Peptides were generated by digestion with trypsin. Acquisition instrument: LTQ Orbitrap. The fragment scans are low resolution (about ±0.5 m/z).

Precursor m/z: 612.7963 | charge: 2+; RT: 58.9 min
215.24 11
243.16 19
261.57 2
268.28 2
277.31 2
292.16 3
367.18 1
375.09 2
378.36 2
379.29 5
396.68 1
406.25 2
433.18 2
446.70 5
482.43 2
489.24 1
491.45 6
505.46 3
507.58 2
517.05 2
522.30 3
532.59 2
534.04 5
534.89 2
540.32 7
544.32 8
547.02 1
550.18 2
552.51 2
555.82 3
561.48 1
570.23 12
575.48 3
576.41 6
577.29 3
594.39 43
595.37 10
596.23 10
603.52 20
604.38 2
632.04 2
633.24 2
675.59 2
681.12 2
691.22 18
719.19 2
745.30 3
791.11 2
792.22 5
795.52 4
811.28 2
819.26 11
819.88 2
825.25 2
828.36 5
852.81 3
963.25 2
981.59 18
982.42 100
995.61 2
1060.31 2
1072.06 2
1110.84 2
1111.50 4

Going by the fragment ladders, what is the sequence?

Converting the precursor at m/z 612.7963 (2+) to neutral mass gives 1223.578 Da.

y series, C-terminal end first, starting from the mass of water plus a proton (19.018):
y 268.28: +249.26 = a gap, not read here
y 544.32: +276.04 = perhaps E + F, or E + M(+15.99), or L/I + Y (order unknown)
y 691.22: +146.90 = F
y 819.26: +128.04 = K/Q
y 982.42: +163.16 = Y
y 1111.50: +129.08 = E
MH+ - last y ion: 113.09 = L/I

b fragments, read from the N-terminus, starting with one proton (1.007):
b2 243.16: +242.15 = perhaps E + L/I, or K/Q + N (order unknown)
b4 534.04: +290.88 = perhaps C(+57.02) + M, or K/Q + Y (order unknown)
b5 681.12: +147.08 = F
b6 828.36: +147.24 = F
From the end of the b ladder to the whole peptide (MH+, less water): 378.21 = a gap, not read here

b 828.36 plus y 268.28 differs from the neutral mass plus two protons by 128.95 = E

These singly charged ions give only part of the sequence: LEY(K/Q)FFE<249.26>. L stands for leucine or isoleucine, which have the same mass.

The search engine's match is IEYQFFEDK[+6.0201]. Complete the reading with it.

249.26 Da is DK[+6.0201], whose residues add up to 249.142.
The whole peptide comes to 1223.581 Da, against 1223.578 measured.

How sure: 99%
Assigned peaks:
215.24: a2
243.16: b2
268.28: y2
378.36: a3
379.29: y3-H2O
534.04: b4
534.89: b4 isotope
544.32: y4
603.52: precursor-H2O++
681.12: b5
691.22: y5
819.26: y6
828.36: b6
982.42: y7
1111.50: y8